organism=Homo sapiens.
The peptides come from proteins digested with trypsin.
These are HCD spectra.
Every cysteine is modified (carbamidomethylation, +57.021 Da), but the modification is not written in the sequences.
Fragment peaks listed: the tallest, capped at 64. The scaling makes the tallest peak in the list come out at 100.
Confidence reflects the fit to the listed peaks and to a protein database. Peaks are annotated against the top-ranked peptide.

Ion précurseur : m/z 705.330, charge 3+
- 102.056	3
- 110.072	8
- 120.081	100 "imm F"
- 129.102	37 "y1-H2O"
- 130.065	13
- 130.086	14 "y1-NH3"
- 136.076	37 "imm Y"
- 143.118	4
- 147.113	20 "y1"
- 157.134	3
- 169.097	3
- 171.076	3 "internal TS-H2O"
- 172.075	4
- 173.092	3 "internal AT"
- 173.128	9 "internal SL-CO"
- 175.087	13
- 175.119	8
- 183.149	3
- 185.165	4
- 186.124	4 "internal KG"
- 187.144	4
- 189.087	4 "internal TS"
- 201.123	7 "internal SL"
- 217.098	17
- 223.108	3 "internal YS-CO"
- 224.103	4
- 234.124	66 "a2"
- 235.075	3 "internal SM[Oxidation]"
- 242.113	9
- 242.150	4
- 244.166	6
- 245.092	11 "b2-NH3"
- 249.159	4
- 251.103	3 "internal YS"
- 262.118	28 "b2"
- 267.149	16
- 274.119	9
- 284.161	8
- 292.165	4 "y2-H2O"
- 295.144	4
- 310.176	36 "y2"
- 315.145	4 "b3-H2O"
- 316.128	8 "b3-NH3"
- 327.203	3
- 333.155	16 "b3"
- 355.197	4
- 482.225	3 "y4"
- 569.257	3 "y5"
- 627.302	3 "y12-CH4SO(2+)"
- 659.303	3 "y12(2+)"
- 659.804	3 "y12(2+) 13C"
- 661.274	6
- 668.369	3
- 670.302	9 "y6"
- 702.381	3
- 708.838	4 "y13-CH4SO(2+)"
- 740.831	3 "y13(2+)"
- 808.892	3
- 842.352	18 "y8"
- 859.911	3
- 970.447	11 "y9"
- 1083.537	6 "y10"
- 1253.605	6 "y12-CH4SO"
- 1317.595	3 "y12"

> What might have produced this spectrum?
NFATSLYSM[Oxidation]IKGDTSGDYK
Conf.: near certain

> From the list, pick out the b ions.
b2 and b3.

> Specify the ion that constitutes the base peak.
Ion imm F is the peak at m/z 120.081: the immonium ion of phenylalanine.